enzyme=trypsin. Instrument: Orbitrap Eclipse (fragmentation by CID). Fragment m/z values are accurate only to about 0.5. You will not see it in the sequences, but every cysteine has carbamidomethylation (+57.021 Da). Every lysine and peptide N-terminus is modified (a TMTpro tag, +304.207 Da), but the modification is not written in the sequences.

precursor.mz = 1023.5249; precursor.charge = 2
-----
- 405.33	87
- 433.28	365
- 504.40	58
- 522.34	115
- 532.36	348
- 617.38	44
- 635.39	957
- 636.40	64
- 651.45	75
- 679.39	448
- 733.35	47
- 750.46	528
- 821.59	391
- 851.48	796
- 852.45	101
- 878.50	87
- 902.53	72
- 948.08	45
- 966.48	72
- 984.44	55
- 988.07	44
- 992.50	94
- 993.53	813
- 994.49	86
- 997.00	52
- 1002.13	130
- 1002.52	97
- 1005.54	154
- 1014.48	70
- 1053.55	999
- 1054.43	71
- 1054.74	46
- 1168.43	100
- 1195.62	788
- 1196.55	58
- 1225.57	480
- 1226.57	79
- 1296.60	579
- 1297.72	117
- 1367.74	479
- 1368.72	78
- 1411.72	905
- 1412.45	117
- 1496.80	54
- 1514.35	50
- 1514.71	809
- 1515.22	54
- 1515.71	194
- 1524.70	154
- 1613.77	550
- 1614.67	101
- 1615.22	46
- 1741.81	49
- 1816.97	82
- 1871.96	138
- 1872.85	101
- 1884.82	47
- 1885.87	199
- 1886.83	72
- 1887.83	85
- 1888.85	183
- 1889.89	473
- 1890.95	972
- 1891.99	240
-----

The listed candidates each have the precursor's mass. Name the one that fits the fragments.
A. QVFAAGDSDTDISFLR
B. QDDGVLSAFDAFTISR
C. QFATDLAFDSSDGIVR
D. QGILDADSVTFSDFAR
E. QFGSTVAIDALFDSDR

Choice A, QVFAAGDSDTDISFLR. b and y ions matched to peaks: 22 for A, 3 for B, 5 for C, 4 for D and 3 for E.

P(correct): 0.99
What each peak is:
522.34,y4
635.39,y5
851.48,y7
966.48,y8
1053.55,y9
1168.43,y10
1225.57,y11
1296.60,y12
1367.74,y13
1514.71,y14
1613.77,y15
433.28,b1
532.36,b2
679.39,b3
821.59,b5
878.50,b6
993.53,b7
1195.62,b9
1411.72,b11
1524.70,b12
1871.96,b15
617.38,y5-H2O
1741.81,b14-NH3
405.33,a1
504.40,a2
651.45,a3
750.46,y6 or b4
1014.48,prec-H2O++
636.40,y5 iso1
852.45,y7 iso1
994.49,b7 iso1
1054.43,y9 iso1
1196.55,b9 iso1
1226.57,y11 iso1
1297.72,y12 iso1
1368.72,y13 iso1
1614.67,y15 iso1
1872.85,b15 iso1